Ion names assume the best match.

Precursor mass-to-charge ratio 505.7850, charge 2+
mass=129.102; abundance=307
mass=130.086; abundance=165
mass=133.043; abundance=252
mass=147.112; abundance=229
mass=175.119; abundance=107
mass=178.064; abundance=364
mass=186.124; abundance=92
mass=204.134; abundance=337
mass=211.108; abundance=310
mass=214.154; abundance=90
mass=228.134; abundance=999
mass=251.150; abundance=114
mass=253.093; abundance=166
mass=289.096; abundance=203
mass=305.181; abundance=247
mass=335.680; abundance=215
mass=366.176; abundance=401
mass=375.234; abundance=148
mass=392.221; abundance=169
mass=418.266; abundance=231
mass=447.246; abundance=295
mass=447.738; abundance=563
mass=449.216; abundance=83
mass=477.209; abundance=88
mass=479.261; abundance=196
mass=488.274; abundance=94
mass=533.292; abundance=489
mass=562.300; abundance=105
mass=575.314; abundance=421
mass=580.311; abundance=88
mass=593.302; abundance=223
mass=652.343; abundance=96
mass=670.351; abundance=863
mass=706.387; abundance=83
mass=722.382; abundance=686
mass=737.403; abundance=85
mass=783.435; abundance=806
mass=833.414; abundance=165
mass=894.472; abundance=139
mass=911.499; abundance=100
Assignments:
- y1-H2O, 129.102
- y1-NH3, 130.086
- y1, 147.112
- y2-H2O, 186.124
- y2, 204.134
- b2-NH3, 211.108
- b2, 228.134
- IH internal, 251.150
- HD internal, 253.093
- y3, 305.181
- y6²⁺, 335.680
- IHD internal, 366.176
- y7²⁺, 392.221
- y4, 418.266
- y8-H2O²⁺, 447.246
- y8-NH3²⁺, 447.738
- IHDI internal, 479.261
- y5, 533.292
- b5, 593.302
- y6-H2O, 652.343
- y6, 670.351
- b6, 706.387
- y7, 783.435
- y8-NH3, 894.472
- y8, 911.499
Candidate peptides:
* VQIHDITGK	99%
Modifications: none | Molecular formula: C44H75N13O14 | Precursor mass error: -0.2 ppm | Share of listed intensity explained: 72% | Backbone bonds with an ion: 8 of 8 | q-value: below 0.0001 | Protein: Fibrinogen gamma chain (FGG, P02679)

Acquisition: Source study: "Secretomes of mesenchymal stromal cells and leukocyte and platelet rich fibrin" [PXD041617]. The analysed material came from Homo sapiens. Conditions of this sample: material: L-PRF conditioned medium; extract: conditioned medium, 3 kDa ultrafiltration. Protein cleavage by trypsin. Fragmentation by HCD; spectra measured on LTQ Orbitrap Elite.